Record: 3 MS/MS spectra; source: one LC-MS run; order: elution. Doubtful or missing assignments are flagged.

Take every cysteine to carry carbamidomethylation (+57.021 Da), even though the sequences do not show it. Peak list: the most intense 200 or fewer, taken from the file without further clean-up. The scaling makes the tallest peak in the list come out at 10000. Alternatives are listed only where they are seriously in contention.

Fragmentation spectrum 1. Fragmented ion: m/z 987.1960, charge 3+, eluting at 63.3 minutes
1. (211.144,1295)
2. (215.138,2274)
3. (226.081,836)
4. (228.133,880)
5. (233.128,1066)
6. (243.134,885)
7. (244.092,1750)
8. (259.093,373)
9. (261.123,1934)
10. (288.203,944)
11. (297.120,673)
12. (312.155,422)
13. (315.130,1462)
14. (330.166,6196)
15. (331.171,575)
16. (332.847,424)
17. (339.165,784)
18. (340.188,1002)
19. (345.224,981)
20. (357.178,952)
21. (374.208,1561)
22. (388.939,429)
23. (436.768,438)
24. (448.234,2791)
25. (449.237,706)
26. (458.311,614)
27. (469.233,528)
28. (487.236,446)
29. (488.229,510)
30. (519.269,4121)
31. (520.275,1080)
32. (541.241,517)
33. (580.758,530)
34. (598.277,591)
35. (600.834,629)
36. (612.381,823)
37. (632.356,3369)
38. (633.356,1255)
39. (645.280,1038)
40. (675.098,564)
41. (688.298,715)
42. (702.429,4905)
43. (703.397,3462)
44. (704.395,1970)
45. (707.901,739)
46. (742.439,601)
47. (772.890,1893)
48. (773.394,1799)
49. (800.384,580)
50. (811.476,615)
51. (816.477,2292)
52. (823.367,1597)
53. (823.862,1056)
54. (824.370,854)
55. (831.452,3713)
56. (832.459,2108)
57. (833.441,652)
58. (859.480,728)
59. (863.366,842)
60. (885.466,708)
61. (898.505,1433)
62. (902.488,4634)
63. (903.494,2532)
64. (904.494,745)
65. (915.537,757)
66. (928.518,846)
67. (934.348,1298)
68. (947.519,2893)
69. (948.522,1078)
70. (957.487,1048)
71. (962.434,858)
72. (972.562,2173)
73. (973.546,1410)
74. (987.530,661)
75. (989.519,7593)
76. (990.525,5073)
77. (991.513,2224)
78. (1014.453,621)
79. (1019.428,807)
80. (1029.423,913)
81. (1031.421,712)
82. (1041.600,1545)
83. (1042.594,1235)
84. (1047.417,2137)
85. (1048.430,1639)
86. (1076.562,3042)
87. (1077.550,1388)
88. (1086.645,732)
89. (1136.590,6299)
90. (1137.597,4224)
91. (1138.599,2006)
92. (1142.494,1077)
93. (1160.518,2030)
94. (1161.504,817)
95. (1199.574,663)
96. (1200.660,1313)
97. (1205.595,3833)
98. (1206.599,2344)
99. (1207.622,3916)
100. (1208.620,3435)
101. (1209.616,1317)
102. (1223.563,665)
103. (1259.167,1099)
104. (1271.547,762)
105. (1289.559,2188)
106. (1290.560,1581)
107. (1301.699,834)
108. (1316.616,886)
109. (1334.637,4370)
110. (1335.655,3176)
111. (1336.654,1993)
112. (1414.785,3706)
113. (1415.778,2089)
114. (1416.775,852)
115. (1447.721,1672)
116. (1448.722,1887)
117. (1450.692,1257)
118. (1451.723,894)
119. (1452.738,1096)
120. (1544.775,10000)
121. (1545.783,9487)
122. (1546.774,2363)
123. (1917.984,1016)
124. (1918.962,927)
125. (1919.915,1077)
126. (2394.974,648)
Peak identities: 288.203 y2 +LR | 345.224 y3 +G | 458.311 y4 +L | 702.429 y6 +PF | 816.477 y7 +N | 947.519 y8 +M | 1076.562 y9 +E | 1205.595 y10 +E | 1334.637 y11 +E | 1447.721 y12 +L | 1544.775 y13 +P | 772.890 y13^2+ | 1917.984 y16 +PYL | 215.138 b2 +TL | 330.166 b3 +D | 928.518 b9 | 1041.600 b10 +L | 1301.699 b12 +PY | 1414.785 b13 +L | 707.901 b13^2+ | 1316.616 y11-H2O | 312.155 b3-H2O | 228.133 internal IGG | 340.188 internal PLE | 374.208 internal LPY | 469.233 internal PLEE | 331.171 b3 isotope | 773.394 y13^2+ isotope | 948.522 y8 isotope | 1206.599 y10 isotope | 1415.778 b13 isotope | 1416.775 b13 2nd isotope | 1448.722 y12 isotope | 1545.783 y13 isotope | 1546.774 y13 2nd isotope
Peptide: TLDIGGDKKLPYLPLEEEMNPFLGLR via the M+1 peak 99%
Intensity explained: 37%; Measured neutral mass: 2958.566 Da (M+1 peak)

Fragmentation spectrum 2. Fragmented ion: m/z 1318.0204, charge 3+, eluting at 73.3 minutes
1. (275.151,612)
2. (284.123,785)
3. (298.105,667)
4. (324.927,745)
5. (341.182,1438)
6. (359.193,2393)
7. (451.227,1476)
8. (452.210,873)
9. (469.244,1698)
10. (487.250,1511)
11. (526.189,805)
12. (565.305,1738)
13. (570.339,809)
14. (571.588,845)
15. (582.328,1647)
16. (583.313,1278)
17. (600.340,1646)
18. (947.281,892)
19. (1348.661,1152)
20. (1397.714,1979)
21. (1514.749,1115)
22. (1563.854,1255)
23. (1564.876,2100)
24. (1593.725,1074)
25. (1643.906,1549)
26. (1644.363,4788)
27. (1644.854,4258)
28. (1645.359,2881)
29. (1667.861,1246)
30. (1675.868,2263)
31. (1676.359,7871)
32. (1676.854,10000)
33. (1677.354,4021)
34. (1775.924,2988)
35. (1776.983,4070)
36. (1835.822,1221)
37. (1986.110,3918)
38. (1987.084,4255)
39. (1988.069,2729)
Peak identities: 1564.876 y14 | 1987.084 y18 | 1397.714 y25^2+ | 1514.749 y27^2+ +SM[Oxidation] | 1676.359 y30^2+ +PIL | 359.193 b4 | 487.250 b5 +Q | 600.340 b6 +I | 1644.363 y30-CH4SO^2+ | 1667.861 y30-NH3^2+ | 341.182 b4-H2O | 469.244 b5-H2O | 582.328 b6-H2O | 583.313 b6-NH3 | 1644.854 y30-CH4SO^2+ isotope | 1645.359 y30-CH4SO^2+ 2nd isotope | 1676.854 y30^2+ isotope | 1677.354 y30^2+ 2nd isotope
Peptide: GSITQIPILSM[Oxidation]PEDDITHPIPDLTGYITEGQ[Deamidated]IILSR via the M+1 peak 60% or something else 40%
Measured neutral mass: 3951.039 Da (M+1 peak)

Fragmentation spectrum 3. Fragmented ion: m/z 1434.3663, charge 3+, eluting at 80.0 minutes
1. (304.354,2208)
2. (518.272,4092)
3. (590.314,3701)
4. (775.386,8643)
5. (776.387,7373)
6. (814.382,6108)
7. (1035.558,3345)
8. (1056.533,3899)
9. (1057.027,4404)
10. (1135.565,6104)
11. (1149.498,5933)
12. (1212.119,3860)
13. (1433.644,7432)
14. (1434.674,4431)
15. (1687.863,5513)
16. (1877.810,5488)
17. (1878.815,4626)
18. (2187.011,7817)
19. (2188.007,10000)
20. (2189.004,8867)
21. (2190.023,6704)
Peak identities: 518.272 y4 | 775.386 y6 +WA | 1877.810 y16 | 2187.011 y19 +PIV | 814.382 b7 | 1135.565 b10 +IAH | 1056.533 b18^2+ | 776.387 y6 isotope | 1057.027 b18^2+ isotope | 1878.815 y16 isotope | 2188.007 y19 isotope | 2189.004 y19 2nd isotope | 2190.023 y19 3rd isotope
Peptide: HFTADELIAHWASLVEKYPIVSIEDGLDEEDWAGWQK via the M+3 peak 60% or something else 40%
Measured neutral mass: 4300.077 Da (M+3 peak)

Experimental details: Species in the dataset: Anaerostipes caccae and Pseudoramibacter alactolyticus. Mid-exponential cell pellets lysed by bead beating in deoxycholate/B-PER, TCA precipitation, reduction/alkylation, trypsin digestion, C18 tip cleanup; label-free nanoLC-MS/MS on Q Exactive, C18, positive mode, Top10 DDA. Sample details: material: cells; time: mid-exponential phase. Digestion of the proteins employed trypsin. These are HCD spectra acquired on Q Exactive.